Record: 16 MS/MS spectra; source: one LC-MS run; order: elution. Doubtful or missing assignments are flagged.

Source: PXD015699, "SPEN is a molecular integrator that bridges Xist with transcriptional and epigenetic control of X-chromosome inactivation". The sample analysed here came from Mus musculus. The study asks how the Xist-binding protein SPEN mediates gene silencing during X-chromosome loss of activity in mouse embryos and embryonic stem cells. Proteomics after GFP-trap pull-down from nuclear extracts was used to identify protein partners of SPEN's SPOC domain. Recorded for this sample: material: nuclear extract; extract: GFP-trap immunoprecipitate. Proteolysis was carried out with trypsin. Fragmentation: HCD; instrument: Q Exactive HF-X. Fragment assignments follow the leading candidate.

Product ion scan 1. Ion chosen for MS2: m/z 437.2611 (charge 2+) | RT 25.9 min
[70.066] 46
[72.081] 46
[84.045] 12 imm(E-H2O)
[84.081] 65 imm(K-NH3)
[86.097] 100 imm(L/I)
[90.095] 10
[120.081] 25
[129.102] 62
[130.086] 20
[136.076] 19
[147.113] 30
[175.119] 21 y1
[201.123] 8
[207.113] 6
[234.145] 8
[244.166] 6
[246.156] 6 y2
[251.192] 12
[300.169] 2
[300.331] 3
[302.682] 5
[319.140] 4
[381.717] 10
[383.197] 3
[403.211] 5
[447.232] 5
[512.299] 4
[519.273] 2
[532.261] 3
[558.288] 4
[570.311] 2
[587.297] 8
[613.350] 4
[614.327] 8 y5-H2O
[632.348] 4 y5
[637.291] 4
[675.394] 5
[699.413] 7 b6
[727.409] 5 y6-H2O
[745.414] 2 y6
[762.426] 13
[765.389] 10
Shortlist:
1. KLEEKAR	55%

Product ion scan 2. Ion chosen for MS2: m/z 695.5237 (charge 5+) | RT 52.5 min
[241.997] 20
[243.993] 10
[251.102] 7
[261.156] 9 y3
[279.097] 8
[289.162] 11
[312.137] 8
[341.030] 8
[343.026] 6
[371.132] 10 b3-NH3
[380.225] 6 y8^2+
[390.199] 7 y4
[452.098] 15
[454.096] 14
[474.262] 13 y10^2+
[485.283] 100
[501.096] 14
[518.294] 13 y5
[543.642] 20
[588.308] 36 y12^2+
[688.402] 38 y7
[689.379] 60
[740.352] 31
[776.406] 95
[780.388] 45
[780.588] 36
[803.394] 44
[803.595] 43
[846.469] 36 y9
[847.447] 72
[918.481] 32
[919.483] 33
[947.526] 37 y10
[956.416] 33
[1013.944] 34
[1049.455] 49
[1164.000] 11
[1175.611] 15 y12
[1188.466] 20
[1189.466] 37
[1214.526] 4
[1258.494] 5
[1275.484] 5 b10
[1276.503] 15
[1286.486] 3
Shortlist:
1. SNWEDDEQDRQRVPGNWDAPMTSAGLKEGGK	90%
Chemical formula: C145H221N45O53S; Bonds covered: 9 of 30; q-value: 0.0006; Organism: Mus musculus

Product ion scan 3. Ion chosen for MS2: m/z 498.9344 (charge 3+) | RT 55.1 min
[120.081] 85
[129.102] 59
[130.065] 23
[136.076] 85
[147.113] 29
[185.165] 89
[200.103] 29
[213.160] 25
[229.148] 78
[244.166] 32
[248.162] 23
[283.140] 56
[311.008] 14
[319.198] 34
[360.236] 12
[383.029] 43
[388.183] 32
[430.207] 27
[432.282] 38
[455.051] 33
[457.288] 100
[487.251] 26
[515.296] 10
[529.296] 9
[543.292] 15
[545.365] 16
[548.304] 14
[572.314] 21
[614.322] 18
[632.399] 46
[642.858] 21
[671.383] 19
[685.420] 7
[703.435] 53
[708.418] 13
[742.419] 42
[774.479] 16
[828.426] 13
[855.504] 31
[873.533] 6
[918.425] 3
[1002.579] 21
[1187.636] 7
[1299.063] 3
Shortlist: unassigned
Seems to contain ions of: IVPGQFLAVDPKGR [z=3] - b2 213.160, y3 360.236, y4 457.288, y5 572.314, y6 671.383, y7 742.419, y8 855.504, y9 1002.579

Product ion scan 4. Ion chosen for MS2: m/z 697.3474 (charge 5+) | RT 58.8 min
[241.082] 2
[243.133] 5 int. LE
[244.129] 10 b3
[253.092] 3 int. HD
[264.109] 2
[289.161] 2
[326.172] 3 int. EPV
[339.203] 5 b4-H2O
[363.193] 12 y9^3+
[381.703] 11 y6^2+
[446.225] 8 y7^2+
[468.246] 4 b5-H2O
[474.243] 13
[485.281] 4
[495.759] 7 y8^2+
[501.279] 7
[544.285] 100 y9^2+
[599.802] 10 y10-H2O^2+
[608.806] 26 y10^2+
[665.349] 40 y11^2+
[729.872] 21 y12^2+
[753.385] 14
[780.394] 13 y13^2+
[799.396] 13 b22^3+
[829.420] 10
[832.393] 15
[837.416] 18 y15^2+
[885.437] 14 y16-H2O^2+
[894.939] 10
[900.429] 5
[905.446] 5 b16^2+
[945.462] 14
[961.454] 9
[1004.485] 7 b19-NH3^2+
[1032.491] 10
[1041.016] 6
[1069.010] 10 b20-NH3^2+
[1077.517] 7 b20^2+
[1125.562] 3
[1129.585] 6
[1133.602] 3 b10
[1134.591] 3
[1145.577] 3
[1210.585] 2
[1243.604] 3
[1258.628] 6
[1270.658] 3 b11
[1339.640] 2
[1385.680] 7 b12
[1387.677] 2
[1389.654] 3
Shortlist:
1. AATLEGWKLYHDPNVNGGTELEPVEGNPYRR	90%
Chemical formula: C154H232N44O49; Bonds covered: 13 of 30; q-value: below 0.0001; Organism: Mus musculus

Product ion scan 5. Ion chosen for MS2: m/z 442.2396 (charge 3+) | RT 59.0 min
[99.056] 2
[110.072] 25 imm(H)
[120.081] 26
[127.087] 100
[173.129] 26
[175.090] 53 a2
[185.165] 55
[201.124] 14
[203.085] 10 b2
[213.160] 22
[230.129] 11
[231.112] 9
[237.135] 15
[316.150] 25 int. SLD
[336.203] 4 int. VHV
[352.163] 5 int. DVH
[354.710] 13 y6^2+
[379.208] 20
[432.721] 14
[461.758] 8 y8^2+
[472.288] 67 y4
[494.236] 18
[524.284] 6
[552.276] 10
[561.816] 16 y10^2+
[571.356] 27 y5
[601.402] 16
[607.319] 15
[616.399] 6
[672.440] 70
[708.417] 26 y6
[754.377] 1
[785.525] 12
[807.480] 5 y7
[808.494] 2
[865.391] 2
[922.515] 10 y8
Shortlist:
1. AMSLDVHVPSLR	99%
Chemical formula: C57H97N17O17S; Bonds covered: 6 of 11; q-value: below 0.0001; Organism: Mus musculus

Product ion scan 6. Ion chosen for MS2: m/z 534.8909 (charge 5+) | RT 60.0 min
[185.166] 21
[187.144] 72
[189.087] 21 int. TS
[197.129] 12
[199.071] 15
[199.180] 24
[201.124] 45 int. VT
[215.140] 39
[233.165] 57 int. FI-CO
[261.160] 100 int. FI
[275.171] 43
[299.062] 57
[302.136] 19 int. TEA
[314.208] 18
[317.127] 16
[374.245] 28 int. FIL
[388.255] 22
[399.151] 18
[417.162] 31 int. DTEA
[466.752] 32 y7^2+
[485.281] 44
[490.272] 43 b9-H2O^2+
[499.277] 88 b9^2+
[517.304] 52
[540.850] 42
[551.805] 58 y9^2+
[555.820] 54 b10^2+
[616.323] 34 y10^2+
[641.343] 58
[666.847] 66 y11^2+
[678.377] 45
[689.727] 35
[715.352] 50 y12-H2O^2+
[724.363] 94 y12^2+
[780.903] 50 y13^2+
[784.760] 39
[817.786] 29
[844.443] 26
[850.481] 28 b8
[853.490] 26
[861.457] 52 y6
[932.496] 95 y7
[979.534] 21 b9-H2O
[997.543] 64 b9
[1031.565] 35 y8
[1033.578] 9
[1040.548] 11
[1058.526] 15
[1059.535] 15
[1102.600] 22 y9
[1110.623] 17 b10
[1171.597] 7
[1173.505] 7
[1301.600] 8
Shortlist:
1. IKHPSVTSFILDTEAVAWDREKK	90%
Chemical formula: C121H192N32O36; Bonds covered: 10 of 22; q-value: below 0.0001; Organism: Mus musculus

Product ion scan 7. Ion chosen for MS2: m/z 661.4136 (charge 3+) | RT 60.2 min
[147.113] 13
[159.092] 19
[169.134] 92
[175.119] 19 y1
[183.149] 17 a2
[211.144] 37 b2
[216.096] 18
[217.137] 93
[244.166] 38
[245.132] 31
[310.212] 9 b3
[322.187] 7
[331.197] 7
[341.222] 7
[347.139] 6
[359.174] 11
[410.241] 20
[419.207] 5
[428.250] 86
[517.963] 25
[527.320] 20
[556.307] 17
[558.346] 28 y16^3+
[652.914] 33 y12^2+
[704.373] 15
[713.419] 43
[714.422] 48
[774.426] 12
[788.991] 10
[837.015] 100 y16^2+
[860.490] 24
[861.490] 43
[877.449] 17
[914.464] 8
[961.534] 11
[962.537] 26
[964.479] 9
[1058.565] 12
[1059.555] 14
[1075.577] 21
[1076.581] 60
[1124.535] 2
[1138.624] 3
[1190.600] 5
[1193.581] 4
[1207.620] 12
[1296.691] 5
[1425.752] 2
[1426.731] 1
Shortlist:
1. LPVPSAIPKPATRVPLIGR	60%
Further peaks fit a co-eluting peptide: IMNTFSVVPSPK [z=2] - y1 147.113, y2 244.166, b2 245.132, y3 331.197, b3 359.174, y4 428.250, y5 527.320, y7 713.419, y8 860.490, y9 961.534, y10 1075.577

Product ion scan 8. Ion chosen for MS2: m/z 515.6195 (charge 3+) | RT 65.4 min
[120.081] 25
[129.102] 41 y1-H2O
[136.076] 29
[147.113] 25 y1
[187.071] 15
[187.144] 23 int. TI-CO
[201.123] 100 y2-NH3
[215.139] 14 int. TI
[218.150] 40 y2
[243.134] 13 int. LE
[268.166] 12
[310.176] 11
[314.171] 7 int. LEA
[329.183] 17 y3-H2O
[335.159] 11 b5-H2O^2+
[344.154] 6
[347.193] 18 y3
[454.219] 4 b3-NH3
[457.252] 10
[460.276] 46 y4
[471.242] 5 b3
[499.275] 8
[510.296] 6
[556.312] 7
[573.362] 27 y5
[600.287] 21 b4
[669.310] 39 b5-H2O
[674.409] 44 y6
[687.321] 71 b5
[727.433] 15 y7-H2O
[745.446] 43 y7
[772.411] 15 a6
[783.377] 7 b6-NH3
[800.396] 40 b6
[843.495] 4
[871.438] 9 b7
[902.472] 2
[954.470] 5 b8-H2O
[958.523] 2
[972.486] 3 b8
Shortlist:
1. QRWESIATILEAK	99%
Chemical formula: C69H113N19O21; Bonds covered: 10 of 12; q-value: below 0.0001; Organism: Mus musculus

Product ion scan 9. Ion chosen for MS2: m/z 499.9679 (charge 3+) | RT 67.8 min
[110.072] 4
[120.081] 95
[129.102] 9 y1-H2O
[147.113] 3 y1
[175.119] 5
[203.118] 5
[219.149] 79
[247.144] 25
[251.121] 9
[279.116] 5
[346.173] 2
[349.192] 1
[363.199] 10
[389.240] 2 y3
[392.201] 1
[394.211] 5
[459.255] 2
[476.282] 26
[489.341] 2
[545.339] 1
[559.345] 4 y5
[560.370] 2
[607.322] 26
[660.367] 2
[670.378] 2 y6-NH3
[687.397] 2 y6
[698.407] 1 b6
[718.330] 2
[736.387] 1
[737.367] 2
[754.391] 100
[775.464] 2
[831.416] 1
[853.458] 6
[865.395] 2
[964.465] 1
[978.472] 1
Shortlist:
1. LKDLVELQGILEK	90%
Chemical formula: C68H120N16O21; Bonds covered: 5 of 12; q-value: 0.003; Organism: Mus musculus

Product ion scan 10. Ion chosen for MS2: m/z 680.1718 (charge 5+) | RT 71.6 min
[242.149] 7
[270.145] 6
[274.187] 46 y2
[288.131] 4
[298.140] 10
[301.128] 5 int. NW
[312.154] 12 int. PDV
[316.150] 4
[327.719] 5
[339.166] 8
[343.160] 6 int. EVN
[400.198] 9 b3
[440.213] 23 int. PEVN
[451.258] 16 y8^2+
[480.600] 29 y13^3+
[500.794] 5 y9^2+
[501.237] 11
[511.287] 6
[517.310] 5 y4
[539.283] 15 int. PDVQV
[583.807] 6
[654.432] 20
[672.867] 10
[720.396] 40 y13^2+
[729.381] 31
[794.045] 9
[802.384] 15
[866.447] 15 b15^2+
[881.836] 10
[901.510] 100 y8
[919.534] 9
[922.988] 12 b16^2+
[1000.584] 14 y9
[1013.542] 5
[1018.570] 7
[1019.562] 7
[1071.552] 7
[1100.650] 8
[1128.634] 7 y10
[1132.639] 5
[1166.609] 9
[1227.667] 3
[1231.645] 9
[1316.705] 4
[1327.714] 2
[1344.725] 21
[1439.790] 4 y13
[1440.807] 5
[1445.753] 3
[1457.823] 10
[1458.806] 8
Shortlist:
1. VNWTPEVNKEHLVQGLLPDVQVPTSVKDVR	90%
Chemical formula: C152H246N42O46; Bonds covered: 9 of 29; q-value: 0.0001; Organism: Mus musculus

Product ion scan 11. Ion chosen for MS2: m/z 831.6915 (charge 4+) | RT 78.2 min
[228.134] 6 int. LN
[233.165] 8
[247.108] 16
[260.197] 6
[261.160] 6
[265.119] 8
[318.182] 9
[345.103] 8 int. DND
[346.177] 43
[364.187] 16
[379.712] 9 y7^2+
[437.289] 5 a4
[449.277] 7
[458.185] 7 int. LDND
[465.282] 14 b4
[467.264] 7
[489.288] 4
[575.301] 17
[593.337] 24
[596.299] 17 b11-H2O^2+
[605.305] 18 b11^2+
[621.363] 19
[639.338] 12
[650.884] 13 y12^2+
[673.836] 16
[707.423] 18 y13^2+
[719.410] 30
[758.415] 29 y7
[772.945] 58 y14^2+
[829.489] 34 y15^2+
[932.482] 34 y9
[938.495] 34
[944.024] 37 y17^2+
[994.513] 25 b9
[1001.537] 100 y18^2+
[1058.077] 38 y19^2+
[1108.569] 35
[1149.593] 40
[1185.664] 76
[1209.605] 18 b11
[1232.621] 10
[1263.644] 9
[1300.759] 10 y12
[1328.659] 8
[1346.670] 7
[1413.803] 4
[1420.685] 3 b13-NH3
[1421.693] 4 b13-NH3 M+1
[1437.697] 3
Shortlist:
1. IITHPNFNGNTLDNDIMLIK[Methyl]LSSPATLNSR	90%
Chemical formula: C145H239N41O46S; Bonds covered: 11 of 29; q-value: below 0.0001; Organism: Sus scrofa

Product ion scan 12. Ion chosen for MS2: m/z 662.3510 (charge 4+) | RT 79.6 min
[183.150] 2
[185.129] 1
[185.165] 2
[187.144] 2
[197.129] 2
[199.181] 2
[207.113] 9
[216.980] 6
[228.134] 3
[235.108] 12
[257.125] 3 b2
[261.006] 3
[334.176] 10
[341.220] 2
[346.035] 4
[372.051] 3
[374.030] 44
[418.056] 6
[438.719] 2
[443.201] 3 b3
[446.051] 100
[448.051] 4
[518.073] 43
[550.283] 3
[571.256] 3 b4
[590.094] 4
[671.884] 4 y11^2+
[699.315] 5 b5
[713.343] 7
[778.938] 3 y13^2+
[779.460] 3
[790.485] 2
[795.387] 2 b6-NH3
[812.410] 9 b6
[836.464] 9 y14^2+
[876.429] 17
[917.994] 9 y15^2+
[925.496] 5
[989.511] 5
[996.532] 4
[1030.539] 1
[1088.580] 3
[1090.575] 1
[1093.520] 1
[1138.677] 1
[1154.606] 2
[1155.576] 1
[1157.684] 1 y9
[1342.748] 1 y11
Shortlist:
1. QQWQQLYDTLNAWKQNLNKVK	90%
Chemical formula: C120H184N34O34; Bonds covered: 9 of 20; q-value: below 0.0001; Organism: Mus musculus

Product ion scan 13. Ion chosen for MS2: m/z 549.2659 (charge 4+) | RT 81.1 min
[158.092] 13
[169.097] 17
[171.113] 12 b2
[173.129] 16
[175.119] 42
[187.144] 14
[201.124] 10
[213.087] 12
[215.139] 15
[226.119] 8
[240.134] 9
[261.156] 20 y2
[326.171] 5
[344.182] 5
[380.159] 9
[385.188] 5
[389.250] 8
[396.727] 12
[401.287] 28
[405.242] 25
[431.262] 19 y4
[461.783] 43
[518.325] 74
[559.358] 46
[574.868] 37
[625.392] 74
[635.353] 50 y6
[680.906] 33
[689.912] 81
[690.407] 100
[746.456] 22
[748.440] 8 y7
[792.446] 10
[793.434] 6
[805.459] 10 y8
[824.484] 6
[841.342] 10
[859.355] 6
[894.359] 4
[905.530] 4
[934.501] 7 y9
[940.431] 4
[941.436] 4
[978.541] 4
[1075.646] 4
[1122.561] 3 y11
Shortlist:
1. GIGMGNLGPAGM[Oxidation]GMEGIGFGINK	30%
2. GIGM[Oxidation]GNLGPAGMGMEGIGFGINK	30%
3. GIGMGNLGPAGMGM[Oxidation]EGIGFGINK	30%
The site of the modification is ambiguous.
Organism: Mus musculus

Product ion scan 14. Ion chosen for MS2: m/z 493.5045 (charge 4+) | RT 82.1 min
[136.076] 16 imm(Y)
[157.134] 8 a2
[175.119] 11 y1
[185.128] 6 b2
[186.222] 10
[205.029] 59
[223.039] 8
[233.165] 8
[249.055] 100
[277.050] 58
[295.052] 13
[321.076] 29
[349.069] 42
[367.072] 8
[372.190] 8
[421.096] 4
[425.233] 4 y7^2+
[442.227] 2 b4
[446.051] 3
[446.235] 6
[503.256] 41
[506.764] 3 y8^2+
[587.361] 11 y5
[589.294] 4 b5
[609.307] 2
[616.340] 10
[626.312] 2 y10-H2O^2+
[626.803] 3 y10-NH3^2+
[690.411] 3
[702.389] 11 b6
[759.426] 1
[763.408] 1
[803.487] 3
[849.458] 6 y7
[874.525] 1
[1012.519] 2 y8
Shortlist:
1. ALEQFLQEYFDGNLKR	99%
Chemical formula: C90H135N23O27; Bonds covered: 8 of 15; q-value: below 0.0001; Organism: Mus musculus

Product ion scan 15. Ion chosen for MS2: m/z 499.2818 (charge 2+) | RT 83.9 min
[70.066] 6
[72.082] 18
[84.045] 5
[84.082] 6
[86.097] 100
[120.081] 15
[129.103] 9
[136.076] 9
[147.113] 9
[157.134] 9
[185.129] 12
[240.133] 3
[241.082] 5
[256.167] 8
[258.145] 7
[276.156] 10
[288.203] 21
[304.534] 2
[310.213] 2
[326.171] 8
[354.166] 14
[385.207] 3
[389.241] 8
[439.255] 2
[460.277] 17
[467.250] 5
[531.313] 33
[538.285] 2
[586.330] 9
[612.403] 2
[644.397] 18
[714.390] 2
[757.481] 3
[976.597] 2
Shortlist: no peptide assigned

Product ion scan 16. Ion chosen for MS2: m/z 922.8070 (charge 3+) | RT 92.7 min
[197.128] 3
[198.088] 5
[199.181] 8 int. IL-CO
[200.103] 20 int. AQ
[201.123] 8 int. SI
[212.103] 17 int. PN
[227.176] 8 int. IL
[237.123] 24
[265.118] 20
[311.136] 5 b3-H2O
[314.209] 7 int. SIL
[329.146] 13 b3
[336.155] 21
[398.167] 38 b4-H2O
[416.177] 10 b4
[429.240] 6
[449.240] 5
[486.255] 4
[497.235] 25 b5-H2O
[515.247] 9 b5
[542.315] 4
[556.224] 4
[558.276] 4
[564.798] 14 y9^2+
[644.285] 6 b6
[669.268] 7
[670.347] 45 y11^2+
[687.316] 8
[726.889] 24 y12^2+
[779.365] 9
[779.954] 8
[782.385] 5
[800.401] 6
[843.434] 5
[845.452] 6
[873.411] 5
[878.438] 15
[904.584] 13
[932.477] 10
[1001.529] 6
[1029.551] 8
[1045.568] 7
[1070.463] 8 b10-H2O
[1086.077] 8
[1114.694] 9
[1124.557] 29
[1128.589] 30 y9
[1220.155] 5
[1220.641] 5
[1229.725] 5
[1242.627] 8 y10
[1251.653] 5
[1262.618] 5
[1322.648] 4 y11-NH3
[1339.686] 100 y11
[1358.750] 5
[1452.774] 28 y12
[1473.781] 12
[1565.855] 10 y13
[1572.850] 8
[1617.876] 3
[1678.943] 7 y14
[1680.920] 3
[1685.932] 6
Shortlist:
1. [Acetyl]-SAQSVEEDSILIIPNPDEEEKILR	90%
Chemical formula: C119H196N30O45; Bonds covered: 10 of 23; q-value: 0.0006; Organism: Mus musculus